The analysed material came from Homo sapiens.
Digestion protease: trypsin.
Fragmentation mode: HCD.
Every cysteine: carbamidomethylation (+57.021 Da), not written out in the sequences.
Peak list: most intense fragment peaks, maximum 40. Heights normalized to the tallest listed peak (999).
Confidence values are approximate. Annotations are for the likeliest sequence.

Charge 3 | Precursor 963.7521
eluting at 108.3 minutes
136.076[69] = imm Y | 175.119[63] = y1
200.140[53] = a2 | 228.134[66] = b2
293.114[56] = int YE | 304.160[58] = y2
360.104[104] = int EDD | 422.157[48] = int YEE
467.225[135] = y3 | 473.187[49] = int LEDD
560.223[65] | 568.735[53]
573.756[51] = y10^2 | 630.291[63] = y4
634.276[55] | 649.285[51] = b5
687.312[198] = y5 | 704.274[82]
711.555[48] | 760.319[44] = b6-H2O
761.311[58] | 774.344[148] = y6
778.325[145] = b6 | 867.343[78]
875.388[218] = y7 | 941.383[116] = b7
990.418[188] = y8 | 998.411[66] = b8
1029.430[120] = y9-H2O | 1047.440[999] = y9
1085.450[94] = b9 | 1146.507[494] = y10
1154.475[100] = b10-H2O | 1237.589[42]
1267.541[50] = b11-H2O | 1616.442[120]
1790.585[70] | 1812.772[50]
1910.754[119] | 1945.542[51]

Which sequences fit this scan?
QVYEEEYGSSLEDDVVGDTSGYYQ[+0.9840]R 99%